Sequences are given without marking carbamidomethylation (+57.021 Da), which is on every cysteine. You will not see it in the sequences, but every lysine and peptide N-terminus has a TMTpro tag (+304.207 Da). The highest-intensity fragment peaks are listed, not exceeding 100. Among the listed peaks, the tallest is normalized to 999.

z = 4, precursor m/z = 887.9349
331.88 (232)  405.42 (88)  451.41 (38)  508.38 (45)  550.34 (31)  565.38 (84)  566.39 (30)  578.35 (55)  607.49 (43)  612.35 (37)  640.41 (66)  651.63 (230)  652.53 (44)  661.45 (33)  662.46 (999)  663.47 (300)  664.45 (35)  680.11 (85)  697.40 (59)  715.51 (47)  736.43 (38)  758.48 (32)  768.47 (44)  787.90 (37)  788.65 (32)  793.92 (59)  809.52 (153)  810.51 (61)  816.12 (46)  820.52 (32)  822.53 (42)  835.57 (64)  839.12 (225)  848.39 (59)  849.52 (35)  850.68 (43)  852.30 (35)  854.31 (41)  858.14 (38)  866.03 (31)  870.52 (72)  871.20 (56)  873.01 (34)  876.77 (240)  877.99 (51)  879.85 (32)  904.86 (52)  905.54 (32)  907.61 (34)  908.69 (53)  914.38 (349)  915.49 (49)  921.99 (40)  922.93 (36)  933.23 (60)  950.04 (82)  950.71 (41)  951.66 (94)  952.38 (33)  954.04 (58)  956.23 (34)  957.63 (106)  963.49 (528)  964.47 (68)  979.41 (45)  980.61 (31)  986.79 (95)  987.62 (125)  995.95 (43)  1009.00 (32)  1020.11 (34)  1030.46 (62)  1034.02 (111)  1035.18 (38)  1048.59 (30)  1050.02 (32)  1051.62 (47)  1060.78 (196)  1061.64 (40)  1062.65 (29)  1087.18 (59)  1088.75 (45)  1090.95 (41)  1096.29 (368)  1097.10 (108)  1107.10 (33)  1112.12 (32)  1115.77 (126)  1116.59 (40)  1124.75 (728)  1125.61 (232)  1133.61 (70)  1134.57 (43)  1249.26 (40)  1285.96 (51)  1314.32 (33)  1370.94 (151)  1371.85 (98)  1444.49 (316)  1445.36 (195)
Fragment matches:
- 331.88: y4(2+)
- 405.42: y5(2+)
- 451.41: y1
- 508.38: y2
- 565.38: y3
- 566.39: y3 isotope
- 651.63: y10(2+)
- 662.46: y4
- 663.47: y4 isotope
- 680.11: y11(2+)
- 809.52: y5
- 810.51: y5 isotope
- 870.52: b5
- 951.66: b14(2+)
- 957.63: b6
- 986.79: b15(2+)
- 1060.78: b16(2+)
- 1096.29: b17(2+)
- 1115.77: b18-18(2+)
- 1124.75: b18(2+)
- 1370.94: b23(2+)
- 1444.49: b24(2+)
Proposed sequence: GELEHSQQEEDGEEAM[+15.9949]AGPPQGLFPGGK, 0.99
Modified residues: oxidation on M16
Error: +2.3 ppm
Explained intensity: 47%
Backbone bonds with an ion: 12 of 27
From protein: Chromogranin-A (Chga, P10354)
Protein positions: 307-334
Species: Rattus norvegicus
Precursor neutral mass: 3547.710 Da
Residues whose order the peaks leave open: G1-H5, Q7-E14, P19-L23

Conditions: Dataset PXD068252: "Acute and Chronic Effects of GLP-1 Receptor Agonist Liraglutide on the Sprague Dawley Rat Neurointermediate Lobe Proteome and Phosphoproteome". Species: Rattus norvegicus. Experimental condition: material: neurointermediate lobe of pituitary; strain: Sprague Dawley; fraction: 12. Protease for the digest: trypsin. Acquisition details: instrument Orbitrap Fusion Lumos, fragmentation CID. Low-resolution MS/MS; allow 0.5 m/z on fragment masses.